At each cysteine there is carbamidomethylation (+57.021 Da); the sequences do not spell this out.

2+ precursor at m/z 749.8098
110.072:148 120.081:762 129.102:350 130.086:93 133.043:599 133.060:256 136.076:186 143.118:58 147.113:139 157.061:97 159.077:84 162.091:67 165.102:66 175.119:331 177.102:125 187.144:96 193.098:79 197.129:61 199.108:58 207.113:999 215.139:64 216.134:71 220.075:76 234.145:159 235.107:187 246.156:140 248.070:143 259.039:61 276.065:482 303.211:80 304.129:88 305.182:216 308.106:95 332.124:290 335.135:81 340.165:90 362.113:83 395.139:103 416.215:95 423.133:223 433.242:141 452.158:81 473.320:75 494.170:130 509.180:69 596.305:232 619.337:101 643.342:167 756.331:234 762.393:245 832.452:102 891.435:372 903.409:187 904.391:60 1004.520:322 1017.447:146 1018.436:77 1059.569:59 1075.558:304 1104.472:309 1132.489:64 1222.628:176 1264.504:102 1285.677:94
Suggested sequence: SFCSNFCYQASK (prob. 0.99)
Modified residues: only the fixed ones; Monoisotopic mass: 1497.6017 Da; Mass error: +2.2 ppm; Bonds covered: 10 of 11; Protein match: Putative RNA polymerase II subunit B1 CTD phosphatase RPAP2 (RPAP2, Q8IXW5); Protein positions: 134-145; Neutral mass: 1497.605 Da; Residues whose order the peaks leave open: S1-F2
Ion assignments:
147.113: y1
234.145: y2
305.182: y3
433.242: y4
596.305: y5
756.331: y6
903.409: y7
1017.447: y8
1104.472: y9
1264.504: y10
235.107: b2
395.139: b3
129.102: y1-18
130.086: y1-17
216.134: y2-18
416.215: y4-17
207.113: a2
362.113: int. CSN
452.158: int. CYQ
509.180: int. FCSN
120.081: imm F
133.043: imm C(cam)
136.076: imm Y

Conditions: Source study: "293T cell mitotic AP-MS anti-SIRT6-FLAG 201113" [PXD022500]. Derived from Homo sapiens. Experimental condition: strain: HEK293T; material: cells; treatment: paclitaxel (mitotic arrest); time: mitosis; medium: DMEM with 10% fetal bovine serum; extract: anti-FLAG immunoprecipitation, in-gel digest. The protein sample was treated with trypsin for digestion. Data were collected with HCD fragmentation on Q Exactive HF.